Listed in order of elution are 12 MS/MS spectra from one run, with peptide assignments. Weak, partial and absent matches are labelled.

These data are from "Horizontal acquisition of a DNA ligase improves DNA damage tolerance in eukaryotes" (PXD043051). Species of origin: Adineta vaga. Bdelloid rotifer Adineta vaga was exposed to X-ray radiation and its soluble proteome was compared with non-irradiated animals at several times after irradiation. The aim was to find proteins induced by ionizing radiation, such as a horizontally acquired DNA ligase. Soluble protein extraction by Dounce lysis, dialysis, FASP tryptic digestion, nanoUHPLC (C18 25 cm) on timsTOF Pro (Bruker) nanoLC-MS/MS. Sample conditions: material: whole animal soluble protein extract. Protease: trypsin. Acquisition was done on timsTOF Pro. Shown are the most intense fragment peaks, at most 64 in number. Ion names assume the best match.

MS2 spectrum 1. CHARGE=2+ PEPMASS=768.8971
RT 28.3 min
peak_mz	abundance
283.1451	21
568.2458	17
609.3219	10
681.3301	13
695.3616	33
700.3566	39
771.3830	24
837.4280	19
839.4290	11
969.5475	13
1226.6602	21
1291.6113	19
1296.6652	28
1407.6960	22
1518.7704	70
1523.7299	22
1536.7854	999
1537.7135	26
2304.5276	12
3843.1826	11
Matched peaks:
* 700.3566 = y6
* 969.5475 = y8 +LR
* 1226.6602 = y10 +QE
* 695.3616 = y11++ +Y
* 568.2458 = b4
* 681.3301 = b5 +L
* 837.4280 = b6 +R
* 1291.6113 = b10
* 839.4290 = y7-NH3
* 283.1451 = a2
* 1536.7854 = precursor
Shortlist:
1. FYQELRPNENVK (confidence 90%)

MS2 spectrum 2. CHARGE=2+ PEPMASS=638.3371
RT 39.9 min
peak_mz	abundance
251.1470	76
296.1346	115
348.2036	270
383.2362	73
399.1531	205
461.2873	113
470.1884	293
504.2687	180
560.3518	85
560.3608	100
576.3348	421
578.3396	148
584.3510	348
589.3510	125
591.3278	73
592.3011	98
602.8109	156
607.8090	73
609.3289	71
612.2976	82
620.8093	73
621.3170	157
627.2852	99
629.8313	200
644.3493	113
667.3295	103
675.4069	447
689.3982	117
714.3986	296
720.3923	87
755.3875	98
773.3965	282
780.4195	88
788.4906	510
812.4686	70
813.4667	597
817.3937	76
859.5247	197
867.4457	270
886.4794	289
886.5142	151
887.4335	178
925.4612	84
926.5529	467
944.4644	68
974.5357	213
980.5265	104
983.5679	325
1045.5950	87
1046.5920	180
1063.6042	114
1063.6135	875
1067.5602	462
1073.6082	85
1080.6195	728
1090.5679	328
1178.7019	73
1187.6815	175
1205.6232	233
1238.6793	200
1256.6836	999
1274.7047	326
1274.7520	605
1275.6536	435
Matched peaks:
* 504.2687 = y4
* 667.3295 = y5 +Y
* 780.4195 = y6 +L
* 867.4457 = y7 +S
* 980.5265 = y8 +I
* 1067.5602 = y9 +S
* 602.8109 = y10++ +H
* 296.1346 = b3 +AHS
* 609.3289 = b6 +ISL
* 887.4335 = b8 +YD
* 591.3278 = b6-H2O
* 629.8313 = precursor-NH3++
* 1275.6536 = precursor
Shortlist:
1. AHSISLYDLEK (confidence 80%)
2. AHSLSLYDLEK (confidence 10%)
Leucine and isoleucine cannot be told apart here.

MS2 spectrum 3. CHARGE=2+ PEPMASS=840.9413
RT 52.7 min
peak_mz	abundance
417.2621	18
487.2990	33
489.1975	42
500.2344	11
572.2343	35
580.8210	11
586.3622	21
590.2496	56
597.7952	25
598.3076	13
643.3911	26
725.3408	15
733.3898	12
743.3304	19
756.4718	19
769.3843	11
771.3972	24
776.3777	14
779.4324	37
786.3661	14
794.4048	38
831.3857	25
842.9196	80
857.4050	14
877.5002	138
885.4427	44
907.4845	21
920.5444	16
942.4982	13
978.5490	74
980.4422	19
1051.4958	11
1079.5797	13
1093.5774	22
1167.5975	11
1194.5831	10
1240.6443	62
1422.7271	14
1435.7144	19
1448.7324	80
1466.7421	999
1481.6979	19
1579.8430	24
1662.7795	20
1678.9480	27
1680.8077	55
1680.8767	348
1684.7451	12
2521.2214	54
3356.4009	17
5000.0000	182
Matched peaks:
* 487.2990 = y5
* 586.3622 = y6 +V
* 877.5002 = y9 +PGH
* 978.5490 = y10 +T
* 1093.5774 = y11 +D
* 1240.6443 = y12 +F
* 1466.7421 = y14 +PE
* 1194.5831 = b11
* 597.7952 = b11++
* 1448.7324 = y14-H2O
* 786.3661 = b7-H2O
* 1680.8767 = precursor
* 489.1975 = internal PEFD
* 590.2496 = internal PEFDT
Shortlist:
1. TIPEFDTPGHVAALGR (confidence 98%)

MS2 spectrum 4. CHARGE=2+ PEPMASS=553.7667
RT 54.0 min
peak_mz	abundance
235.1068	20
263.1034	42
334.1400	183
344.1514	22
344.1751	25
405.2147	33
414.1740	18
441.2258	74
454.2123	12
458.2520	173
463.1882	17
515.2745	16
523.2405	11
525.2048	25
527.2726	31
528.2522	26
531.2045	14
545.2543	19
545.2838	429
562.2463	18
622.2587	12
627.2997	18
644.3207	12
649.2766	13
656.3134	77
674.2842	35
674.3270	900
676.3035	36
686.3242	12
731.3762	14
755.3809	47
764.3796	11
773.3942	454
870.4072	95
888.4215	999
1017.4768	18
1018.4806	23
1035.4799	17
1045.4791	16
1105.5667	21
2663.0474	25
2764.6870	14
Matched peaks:
* 458.2520 = y3 +PWR
* 545.2838 = y4 +S
* 674.3270 = y5 +E
* 773.3942 = y6 +V
* 888.4215 = y7 +D
* 334.1400 = b3 +AFD
* 562.2463 = b5 +VE
* 649.2766 = b6 +S
* 344.1751 = y2-NH3
* 441.2258 = y3-NH3
* 527.2726 = y4-H2O
* 528.2522 = y4-NH3
* 656.3134 = y5-H2O
* 755.3809 = y6-H2O
* 870.4072 = y7-H2O
* 1017.4768 = y8-H2O
* 545.2543 = precursor-NH3++
* 235.1068 = internal FD-CO
* 263.1034 = internal FD
* 1018.4806 = y8-H2O 13C
Shortlist:
1. AFDVESPWR (confidence 99%)

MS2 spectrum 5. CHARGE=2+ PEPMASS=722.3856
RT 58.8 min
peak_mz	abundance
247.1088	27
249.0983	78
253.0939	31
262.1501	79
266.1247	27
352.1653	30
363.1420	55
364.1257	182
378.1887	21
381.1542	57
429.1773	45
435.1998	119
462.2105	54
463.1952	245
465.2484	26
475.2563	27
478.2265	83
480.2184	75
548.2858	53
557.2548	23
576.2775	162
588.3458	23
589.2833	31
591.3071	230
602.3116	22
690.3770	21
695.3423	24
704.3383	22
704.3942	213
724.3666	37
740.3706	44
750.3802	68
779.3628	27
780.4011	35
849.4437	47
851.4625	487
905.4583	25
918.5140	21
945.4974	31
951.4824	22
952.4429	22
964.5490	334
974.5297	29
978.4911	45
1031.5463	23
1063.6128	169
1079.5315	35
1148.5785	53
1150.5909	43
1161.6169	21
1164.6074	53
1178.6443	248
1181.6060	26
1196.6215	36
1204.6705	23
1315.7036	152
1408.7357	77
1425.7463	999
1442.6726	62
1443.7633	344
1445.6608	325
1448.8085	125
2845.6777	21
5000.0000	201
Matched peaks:
* 262.1501 = y2 +SR
* 478.2265 = y4 +TD
* 591.3071 = y5 +L
* 704.3942 = y6 +L
* 851.4625 = y7 +F
* 964.5490 = y8 +I
* 1063.6128 = y9 +V
* 1178.6443 = y10 +D
* 1315.7036 = y11 +H
* 266.1247 = b2 +QH
* 381.1542 = b3 +D
* 480.2184 = b4 +V
* 740.3706 = b6 +IF
* 1161.6169 = y10-NH3
* 249.0983 = b2-NH3
* 363.1420 = b3-H2O
* 364.1257 = b3-NH3
* 462.2105 = b4-H2O
* 463.1952 = b4-NH3
* 576.2775 = b5-NH3
* 475.2563 = b8-NH3++
* 1164.6074 = b10-H2O
* 1443.7633 = precursor
* 253.0939 = internal HD
* 465.2484 = internal HDVI
Shortlist:
1. QHDVIFLLTDSR (confidence 99%)

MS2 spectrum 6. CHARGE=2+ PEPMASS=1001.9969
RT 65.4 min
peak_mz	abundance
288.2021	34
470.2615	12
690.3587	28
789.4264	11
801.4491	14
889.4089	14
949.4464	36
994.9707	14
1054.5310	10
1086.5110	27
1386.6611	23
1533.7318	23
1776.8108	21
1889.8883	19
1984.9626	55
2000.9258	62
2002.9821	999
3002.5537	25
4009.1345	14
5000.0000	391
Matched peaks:
* 288.2021 = y2 +IR
* 690.3587 = y5 +TWD
* 789.4264 = y6 +V
* 949.4464 = y7 +C(+57.02)
* 1086.5110 = y8 +H
* 1386.6611 = y12
* 1533.7318 = y13 +F
* 1776.8108 = y15 +NE
* 1889.8883 = y16 +L
* 470.2615 = b4
* 1054.5310 = b10
* 2002.9821 = precursor
Shortlist:
1. ILNEFGGSVHC(+57.02)VTWDIR (confidence 90%)

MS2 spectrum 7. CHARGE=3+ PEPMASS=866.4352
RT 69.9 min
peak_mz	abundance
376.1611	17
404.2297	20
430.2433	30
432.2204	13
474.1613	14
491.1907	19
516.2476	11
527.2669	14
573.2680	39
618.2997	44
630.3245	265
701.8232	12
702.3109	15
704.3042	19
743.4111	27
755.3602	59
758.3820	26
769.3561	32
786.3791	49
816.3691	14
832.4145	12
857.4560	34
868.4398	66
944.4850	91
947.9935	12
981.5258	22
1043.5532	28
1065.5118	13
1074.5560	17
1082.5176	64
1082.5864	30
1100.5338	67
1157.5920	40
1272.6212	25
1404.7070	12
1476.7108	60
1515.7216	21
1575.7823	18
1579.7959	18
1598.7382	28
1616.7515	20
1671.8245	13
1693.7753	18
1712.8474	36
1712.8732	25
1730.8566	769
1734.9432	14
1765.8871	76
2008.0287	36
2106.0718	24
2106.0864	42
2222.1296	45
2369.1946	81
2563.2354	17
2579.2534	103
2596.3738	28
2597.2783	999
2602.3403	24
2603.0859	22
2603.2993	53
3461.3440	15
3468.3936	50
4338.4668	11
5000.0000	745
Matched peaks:
* 432.2204 = y4
* 618.2997 = y5 +W
* 755.3602 = y6 +H
* 868.4398 = y7 +L
* 981.5258 = y8 +L
* 1082.5864 = y9 +T
* 701.8232 = b12++
* 1515.7216 = b13 +L
* 758.3820 = b13++
* 1712.8474 = b15-NH3
* 1074.5560 = b18-H2O++
Shortlist:
1. KNFDVNKPDDTQLTLLHWAADR (confidence 90%)

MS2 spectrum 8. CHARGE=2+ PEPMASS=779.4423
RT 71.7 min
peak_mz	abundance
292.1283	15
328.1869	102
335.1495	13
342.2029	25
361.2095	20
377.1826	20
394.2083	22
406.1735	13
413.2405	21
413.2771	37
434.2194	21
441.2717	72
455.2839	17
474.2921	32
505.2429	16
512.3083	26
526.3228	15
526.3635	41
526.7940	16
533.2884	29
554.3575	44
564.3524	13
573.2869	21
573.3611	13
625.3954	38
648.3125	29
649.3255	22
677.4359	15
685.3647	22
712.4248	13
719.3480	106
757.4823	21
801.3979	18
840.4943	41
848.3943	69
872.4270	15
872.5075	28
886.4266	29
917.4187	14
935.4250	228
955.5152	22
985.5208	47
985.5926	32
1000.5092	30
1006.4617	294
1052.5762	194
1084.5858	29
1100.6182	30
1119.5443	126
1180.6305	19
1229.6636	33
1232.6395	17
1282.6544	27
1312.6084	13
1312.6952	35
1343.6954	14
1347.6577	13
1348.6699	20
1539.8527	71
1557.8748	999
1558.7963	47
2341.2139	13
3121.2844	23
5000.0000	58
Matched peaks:
* 361.2095 = y3 +DVK
* 474.2921 = y4 +L
* 573.3611 = y5 +V
* 757.4823 = y7 +AL
* 872.5075 = y8 +D
* 985.5926 = y9 +L
* 1100.6182 = y10 +D
* 1229.6636 = y11 +E
* 573.2869 = b5
* 801.3979 = b7 +LD
* 872.4270 = b8 +A
* 985.5208 = b9 +L
* 1084.5858 = b10 +V
* 1312.6952 = b12 +LD
* 1557.8748 = precursor
Shortlist:
1. KSIEDLDALVLDVK (confidence 90%)
Probably co-isolated: VNYQPDYIYLLR [z=2] - b3 377.1826, b4 505.2429, y4 564.3524, y5 677.4359, y6 840.4943, y8 1052.5762, y9 1180.6305, y10 1343.6954

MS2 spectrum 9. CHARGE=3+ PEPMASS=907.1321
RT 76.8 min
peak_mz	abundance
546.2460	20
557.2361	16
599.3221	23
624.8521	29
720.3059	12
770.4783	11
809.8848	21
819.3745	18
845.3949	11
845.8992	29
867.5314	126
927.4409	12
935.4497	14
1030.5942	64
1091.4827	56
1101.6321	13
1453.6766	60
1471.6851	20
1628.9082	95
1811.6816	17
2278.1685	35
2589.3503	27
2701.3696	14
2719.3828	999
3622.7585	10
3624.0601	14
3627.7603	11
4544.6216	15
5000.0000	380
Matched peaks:
* 770.4783 = y7
* 867.5314 = y8 +P
* 1030.5942 = y9 +Y
* 1101.6321 = y10 +A
* 624.8521 = y11++ +F
* 1628.9082 = y15
* 2278.1685 = y21
* 557.2361 = b5
* 720.3059 = b6 +Y
* 819.3745 = b7 +V
* 1091.4827 = b10 +SNA
* 1471.6851 = b14
* 1453.6766 = b14-H2O
* 2719.3828 = precursor
* 599.3221 = internal PPSVFA
Shortlist:
1. MPNVDYVSNAPPSVFAYPPALVDKK (confidence 90%)

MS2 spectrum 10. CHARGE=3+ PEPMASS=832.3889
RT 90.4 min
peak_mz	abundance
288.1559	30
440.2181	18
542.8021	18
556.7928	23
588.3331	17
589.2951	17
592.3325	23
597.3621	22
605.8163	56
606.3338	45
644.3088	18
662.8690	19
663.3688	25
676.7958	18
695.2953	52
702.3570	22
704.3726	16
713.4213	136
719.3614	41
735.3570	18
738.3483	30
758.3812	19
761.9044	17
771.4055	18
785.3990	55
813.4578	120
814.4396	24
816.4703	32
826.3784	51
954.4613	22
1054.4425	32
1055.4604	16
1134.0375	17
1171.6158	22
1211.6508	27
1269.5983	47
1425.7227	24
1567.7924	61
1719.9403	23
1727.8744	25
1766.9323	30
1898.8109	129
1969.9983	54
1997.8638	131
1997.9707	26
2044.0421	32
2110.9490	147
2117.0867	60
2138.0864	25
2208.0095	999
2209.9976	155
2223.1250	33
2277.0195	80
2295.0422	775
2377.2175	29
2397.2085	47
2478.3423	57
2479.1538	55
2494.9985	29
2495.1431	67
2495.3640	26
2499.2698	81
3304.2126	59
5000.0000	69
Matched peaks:
* 695.2953 = y5
* 1054.4425 = y8 +DIM
* 1898.8109 = y15
* 1997.8638 = y16 +V
* 2110.9490 = y17 +I
* 2208.0095 = y18 +P
* 2295.0422 = y19 +S
* 288.1559 = b3 +SLS
* 597.3621 = b6 +PIV
* 2277.0195 = y19-H2O
* 826.3784 = precursor-H2O+++
* 2495.1431 = precursor
Shortlist:
1. SLSPIVDC(+57.02)GVHYIDIMC(+57.02)QMTR (confidence 90%)

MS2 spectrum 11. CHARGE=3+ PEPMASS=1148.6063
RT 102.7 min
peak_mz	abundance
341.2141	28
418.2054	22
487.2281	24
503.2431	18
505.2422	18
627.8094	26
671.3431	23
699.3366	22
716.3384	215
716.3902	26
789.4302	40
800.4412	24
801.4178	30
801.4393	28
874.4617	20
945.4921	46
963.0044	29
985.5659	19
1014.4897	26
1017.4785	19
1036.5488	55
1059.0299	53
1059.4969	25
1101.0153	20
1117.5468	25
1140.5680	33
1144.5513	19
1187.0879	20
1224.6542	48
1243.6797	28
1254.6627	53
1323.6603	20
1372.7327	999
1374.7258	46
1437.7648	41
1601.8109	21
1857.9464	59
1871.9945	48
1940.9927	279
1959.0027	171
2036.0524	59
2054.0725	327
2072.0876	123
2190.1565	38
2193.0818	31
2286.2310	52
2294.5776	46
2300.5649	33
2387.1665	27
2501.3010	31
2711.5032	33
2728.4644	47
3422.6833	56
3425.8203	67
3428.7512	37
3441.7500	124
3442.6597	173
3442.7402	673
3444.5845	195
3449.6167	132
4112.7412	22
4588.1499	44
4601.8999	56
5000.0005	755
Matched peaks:
* 789.4302 = y6
* 1372.7327 = y11
* 2190.1565 = y18
* 2728.4644 = y23
* 341.2141 = b4
* 716.3384 = b7 +C(+57.02)SQ
* 1254.6627 = b12
* 1601.8109 = b15 +SLF
* 1857.9464 = b17 +QQ
* 1959.0027 = b18 +T
* 2072.0876 = b19 +L
* 2286.2310 = y19-NH3
* 1243.6797 = y21-NH3++
* 1323.6603 = b13-H2O
* 1437.7648 = b14-NH3
* 1940.9927 = b18-H2O
* 2054.0725 = b19-H2O
* 505.2422 = internal FQQT
Shortlist:
1. AVAVC(+57.02)SQPQSLLSLFQQTLPPELFQEIIMR (confidence 90%)

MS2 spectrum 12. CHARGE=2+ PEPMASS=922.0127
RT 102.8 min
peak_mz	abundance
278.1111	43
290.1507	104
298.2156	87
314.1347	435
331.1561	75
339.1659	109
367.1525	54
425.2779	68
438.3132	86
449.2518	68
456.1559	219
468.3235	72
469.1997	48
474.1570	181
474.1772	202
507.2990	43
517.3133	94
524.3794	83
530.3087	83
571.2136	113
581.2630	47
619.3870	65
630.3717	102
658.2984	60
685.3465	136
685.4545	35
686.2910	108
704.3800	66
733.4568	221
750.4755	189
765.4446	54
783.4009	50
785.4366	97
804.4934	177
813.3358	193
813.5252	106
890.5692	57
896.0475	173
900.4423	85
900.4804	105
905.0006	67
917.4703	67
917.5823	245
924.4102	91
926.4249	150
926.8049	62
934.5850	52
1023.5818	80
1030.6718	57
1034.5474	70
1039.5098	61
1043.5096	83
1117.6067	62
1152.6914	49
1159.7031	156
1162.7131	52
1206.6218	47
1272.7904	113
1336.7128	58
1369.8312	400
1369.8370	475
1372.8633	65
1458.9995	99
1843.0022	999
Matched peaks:
* 733.4568 = y7
* 804.4934 = y8 +A
* 917.5823 = y9 +L
* 1159.7031 = y11 +EL
* 813.3358 = b7
* 926.4249 = b8 +L
* 1039.5098 = b9 +L
* 1336.7128 = b12 +ALL
* 1843.0022 = precursor
Shortlist:
1. DPLC(+57.02)PTELLALLAFAAK (confidence 90%)